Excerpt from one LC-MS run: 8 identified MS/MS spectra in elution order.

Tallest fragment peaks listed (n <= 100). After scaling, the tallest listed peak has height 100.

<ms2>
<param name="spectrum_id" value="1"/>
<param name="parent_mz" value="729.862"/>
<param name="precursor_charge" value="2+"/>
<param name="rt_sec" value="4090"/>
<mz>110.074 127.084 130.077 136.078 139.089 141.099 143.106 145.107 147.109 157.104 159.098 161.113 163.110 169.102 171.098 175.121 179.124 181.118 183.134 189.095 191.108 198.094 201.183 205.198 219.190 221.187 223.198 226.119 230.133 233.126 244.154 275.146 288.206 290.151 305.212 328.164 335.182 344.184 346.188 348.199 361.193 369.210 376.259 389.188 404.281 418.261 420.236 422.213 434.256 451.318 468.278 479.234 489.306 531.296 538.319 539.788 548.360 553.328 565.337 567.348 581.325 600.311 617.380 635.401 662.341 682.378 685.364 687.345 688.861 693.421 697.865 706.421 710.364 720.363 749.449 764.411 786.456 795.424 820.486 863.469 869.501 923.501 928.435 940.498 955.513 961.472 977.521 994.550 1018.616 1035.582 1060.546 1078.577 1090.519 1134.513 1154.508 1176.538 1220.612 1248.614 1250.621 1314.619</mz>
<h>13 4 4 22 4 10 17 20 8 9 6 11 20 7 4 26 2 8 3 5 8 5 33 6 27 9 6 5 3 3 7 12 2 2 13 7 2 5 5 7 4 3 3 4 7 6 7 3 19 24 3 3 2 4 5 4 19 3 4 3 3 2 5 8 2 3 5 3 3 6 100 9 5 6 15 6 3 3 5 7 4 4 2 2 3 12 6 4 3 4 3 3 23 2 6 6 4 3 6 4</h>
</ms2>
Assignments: 175.121 (y1); 290.151 (y2); 531.296 (y4); 434.256 (b1); 581.325 (b2); 710.364 (b3); 928.435 (b5); 685.364 (y6-64); 961.472 (y8-64); 977.521 (b6-64); 1220.612 (b8-64); 553.328 (a2); 682.378 (a3); 697.865 (p-64(2+)); 305.212 (intact tag)
Proposed peptides:
  [+304.2054]-EFEM[+15.9949]ALQDR: high

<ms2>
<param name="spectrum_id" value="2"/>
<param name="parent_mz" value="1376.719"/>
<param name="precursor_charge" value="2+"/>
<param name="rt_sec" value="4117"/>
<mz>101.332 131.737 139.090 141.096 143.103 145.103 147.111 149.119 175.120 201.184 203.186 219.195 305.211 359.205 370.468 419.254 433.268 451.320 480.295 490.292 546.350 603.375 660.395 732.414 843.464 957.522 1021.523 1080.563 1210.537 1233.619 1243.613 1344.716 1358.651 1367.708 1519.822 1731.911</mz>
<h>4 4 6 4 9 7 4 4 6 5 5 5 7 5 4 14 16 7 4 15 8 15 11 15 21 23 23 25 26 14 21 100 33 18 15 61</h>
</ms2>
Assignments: 175.120 (y1); 359.205 (y3); 843.464 (y8); 1519.822 (y11); 1731.911 (y13); 433.268 (b1); 546.350 (b2); 660.395 (b3); 1021.523 (b6); 1233.619 (b8); 957.522 (b6-64); 1344.716 (p-64(2+)); 1367.708 (p-18(2+)); 305.211 (intact tag)
Proposed peptides:
  [+304.2054]-QLNM[+15.9949]VDPDEK[+304.2054]DSIGNLPSR: high

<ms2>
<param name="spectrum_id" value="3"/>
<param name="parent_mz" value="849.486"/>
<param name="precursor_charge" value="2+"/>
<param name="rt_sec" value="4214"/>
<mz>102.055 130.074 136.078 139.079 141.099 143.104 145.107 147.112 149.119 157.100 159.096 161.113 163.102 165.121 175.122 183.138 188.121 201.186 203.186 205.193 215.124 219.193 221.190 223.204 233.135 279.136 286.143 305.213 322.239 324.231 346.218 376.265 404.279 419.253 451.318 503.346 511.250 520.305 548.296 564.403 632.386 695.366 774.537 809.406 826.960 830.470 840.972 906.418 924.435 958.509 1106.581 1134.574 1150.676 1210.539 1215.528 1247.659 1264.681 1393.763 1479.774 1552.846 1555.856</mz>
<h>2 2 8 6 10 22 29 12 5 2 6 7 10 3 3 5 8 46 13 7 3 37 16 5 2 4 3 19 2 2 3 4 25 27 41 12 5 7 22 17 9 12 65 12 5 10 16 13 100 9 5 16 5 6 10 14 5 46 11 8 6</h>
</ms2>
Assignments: 451.318 (y1); 564.403 (y2); 774.537 (y4); 1150.676 (y7); 419.253 (b1); 548.296 (b2); 695.366 (b3); 809.406 (b4); 924.435 (b5); 1134.574 (b7); 1247.659 (b8); 906.418 (b5-18); 520.305 (a2); 1106.581 (a7); 840.972 (p-17(2+)); 102.055 (imm(E)); 305.213 (intact tag)
Proposed peptides:
  [+304.2054]-NEFNDPILK[+304.2054]: very high

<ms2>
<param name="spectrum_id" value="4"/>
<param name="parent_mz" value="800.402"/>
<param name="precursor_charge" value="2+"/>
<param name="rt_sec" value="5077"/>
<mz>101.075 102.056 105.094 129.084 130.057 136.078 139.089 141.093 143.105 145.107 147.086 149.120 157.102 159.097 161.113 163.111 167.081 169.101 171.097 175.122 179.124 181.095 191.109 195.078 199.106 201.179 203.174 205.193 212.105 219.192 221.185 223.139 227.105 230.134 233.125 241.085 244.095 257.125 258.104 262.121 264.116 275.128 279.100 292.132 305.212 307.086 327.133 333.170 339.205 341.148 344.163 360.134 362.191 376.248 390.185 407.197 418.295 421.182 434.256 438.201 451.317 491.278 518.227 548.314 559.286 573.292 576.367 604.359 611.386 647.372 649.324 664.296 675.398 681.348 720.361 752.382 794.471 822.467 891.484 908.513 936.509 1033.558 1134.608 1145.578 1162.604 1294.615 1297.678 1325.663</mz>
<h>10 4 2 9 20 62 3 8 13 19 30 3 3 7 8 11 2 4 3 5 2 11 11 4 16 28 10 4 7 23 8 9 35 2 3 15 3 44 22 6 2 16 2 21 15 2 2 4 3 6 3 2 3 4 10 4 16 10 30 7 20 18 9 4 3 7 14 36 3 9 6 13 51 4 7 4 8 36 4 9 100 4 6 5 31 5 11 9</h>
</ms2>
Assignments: 438.201 (y3); 664.296 (y5); 434.256 (b1); 491.278 (b2); 604.359 (b3); 675.398 (b4); 822.467 (b5); 936.509 (b6); 1033.558 (b7); 1162.604 (b8); 1325.663 (b9); 257.125 (y2-18); 258.104 (y2-17); 1145.578 (b8-17); 576.367 (a3); 794.471 (a5); 908.513 (a6); 1134.608 (a8); 1297.678 (a9); 212.105 (int NP); 292.132 (int YQ); 341.148 (int NPE); 518.227 (int PEYQ); 102.056 (imm(E)); 136.078 (imm(Y)); 305.212 (intact tag)
Proposed peptides:
  [+304.2054]-EGLAFNPEYQQ: very high

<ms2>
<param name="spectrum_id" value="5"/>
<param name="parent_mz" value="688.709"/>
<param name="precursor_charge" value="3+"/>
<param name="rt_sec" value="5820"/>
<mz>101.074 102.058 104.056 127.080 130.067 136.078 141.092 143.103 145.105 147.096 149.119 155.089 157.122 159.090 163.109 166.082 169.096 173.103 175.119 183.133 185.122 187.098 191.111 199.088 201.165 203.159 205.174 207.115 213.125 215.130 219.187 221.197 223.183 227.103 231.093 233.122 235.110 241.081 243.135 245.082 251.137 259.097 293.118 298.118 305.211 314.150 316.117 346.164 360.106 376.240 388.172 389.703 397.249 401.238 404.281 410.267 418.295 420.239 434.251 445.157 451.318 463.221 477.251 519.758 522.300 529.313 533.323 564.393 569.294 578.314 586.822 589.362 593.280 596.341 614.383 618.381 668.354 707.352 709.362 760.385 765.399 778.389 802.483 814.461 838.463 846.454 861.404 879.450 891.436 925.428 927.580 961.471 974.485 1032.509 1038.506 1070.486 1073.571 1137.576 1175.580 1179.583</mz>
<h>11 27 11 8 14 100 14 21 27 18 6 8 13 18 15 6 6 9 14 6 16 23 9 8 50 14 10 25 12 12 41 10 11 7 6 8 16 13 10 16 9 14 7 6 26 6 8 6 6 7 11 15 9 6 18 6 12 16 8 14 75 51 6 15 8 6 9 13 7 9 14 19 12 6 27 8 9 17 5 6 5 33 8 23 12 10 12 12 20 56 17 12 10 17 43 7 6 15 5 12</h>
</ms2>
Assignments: 451.318 (y1); 614.383 (y2); 814.461 (y4); 578.314 (b3); 707.352 (b4); 778.389 (b5); 925.428 (b6); 1038.506 (b7); 1137.576 (b8); 760.385 (b5-18); 316.117 (int DEA); 136.078 (imm(Y)); 305.211 (intact tag)
Proposed peptides:
  [+304.2054]-GTDEAM[+15.9949]LVIEAYK[+304.2054]: very high

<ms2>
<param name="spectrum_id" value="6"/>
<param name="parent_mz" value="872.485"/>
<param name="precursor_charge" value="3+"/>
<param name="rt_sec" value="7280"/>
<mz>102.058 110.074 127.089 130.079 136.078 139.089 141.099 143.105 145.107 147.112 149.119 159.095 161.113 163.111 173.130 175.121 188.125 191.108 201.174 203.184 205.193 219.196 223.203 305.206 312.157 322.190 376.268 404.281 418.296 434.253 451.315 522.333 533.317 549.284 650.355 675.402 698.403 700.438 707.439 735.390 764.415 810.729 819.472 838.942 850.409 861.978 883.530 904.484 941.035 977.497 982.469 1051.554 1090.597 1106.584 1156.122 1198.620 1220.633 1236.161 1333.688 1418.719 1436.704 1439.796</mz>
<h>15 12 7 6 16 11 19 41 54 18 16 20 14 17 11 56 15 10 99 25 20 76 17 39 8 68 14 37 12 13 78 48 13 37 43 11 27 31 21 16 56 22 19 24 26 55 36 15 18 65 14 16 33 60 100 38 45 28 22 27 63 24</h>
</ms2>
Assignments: 175.121 (y1); 700.438 (y6); 1220.633 (y10); 883.530 (y12(2+)); 941.035 (y13(2+)); 1106.584 (y16(2+)); 404.281 (b1); 735.390 (b4); 850.409 (b5); 698.403 (b7(2+)); 819.472 (b9(2+)); 136.078 (imm(Y))
Proposed peptides:
  [+304.2054]-VSEDDK[+304.2054]LIEYDALLLDR: high

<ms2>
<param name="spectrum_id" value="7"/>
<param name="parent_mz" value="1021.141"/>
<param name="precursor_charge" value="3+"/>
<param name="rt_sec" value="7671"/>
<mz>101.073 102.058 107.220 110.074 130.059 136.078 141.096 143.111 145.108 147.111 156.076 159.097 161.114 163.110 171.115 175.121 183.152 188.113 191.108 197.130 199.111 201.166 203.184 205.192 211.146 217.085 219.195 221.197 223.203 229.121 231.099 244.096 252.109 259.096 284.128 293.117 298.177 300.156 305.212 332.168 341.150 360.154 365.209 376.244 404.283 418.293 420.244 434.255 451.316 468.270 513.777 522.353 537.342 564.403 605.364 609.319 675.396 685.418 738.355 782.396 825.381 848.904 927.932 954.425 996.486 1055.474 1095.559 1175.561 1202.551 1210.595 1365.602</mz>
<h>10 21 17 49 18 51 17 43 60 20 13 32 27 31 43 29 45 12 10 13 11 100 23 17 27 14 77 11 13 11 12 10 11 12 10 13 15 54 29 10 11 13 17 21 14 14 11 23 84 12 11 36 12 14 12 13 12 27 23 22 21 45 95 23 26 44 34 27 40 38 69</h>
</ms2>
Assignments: 175.121 (y1); 738.355 (y6); 825.381 (y7); 954.425 (y8); 1055.474 (y9); 1202.551 (y10); 1365.602 (y11); 782.396 (b4); 996.486 (b6); 1095.559 (b7); 1210.595 (b8); 136.078 (imm(Y)); 305.212 (intact tag)
Proposed peptides:
  [+304.2054]-FTNDVDVDSEGNVYFTESSANYQR: high

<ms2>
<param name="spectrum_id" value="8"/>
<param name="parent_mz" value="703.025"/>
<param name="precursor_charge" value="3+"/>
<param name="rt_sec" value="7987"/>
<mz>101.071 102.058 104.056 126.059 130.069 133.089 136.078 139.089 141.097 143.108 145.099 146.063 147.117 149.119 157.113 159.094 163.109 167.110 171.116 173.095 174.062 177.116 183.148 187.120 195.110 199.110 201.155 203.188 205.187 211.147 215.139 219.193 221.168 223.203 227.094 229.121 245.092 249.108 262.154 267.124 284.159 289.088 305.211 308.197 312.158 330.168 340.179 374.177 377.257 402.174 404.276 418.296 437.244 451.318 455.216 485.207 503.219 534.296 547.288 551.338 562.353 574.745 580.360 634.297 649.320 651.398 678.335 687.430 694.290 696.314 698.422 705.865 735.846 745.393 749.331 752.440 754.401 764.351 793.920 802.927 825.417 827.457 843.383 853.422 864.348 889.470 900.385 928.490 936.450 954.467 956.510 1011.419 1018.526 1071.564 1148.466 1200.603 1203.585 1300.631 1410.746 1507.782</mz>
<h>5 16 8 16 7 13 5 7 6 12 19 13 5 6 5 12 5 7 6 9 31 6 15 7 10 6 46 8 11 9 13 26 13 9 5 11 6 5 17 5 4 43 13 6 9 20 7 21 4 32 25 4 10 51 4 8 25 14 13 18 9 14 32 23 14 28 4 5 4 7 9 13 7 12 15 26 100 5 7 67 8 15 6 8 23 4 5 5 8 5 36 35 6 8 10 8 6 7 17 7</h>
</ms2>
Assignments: 451.318 (y1); 580.360 (y2); 651.398 (y3); 752.440 (y4); 1071.564 (y7); 1200.603 (y8); 1410.746 (y10); 705.865 (y10(2+)); 1507.782 (y11); 754.401 (y11(2+)); 802.927 (y12(2+)); 289.088 (b2); 402.174 (b3); 503.219 (b4); 562.353 (y2-18); 745.393 (y11-18(2+)); 793.920 (y12-18(2+)); 485.207 (b4-18); 146.063 (a1); 374.177 (a3); 308.197 (int PPI); 312.158 (int DLT-18); 330.168 (int DLT); 455.216 (int PIED); 534.296 (int PPPIE); 649.320 (int PPPIED); 305.211 (intact tag)
Proposed peptides:
  [+42.0106]-MDLTPPPIEDGFTAEK[+304.2054]: very high
Likely co-fragmented peptide: [+304.2054]-VFFEEHFDDGWESR [z=3] - 262.154 (y2); 634.297 (y5); 698.422 (b3); 827.457 (b4); 864.348 (y7); 956.510 (b5); 1011.419 (y8)

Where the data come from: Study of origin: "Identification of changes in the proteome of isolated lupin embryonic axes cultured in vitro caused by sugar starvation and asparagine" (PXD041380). The study's record names Lupinus albus and Lupinus mutabilis. The study asks how sugar starvation and asparagine feeding change the proteome of lupin embryonic axes, with a focus on lipid breakdown, peroxisomes and autophagy. Embryonic axes of white lupin and Andean lupin were isolated from imbibed seeds and cultured for 96 h in the dark on Heller medium with or without 60 mM sucrose, each with or without 35 mM asparagine. Proteins were compared by multiplexed iTRAQ labelling in three independent experiments. Axes ground in liquid nitrogen, Tris buffer extraction, TCA/acetone precipitation, FASP digestion, iTRAQ 8plex labelling, pooled, high-pH reversed-phase fractionation (25 fractions), LC-MS/MS on Q Exactive. Recorded for this sample: material: embryonic axes; time: 96 h in vitro culture; medium: Heller medium. Digestion: trypsin. The mass spectrometer was Q Exactive.